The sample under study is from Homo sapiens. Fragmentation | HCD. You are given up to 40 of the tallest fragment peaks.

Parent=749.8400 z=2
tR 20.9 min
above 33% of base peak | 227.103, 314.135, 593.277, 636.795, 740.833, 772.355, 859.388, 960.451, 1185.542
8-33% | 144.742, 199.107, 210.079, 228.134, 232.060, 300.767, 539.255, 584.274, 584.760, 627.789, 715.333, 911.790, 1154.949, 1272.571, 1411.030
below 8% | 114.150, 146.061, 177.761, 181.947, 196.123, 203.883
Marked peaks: {"1185.542": "y11", "593.277": "y11^2+", "960.451": "y9", "314.135": "b3", "772.355": "y7", "227.103": "b2", "859.388": "y8", "636.795": "y12^2+", "740.833": "p-H2O^2+", "199.107": "a2", "1272.571": "y12", "584.274": "y11-H2O^2+", "715.333": "y6", "627.789": "y12-H2O^2+", "584.760": "y11-NH3^2+", "539.255": "b5"}
ID: PESPQTSGPEAENR, 90%
Modifications: none | Mass error: -2.7 ppm | Share of listed intensity explained: 83% | Backbone bonds with an ion: 6 of 13 | Species: Homo sapiens | Stretches of unproven order: P1-E2, P4-Q5, P9-R14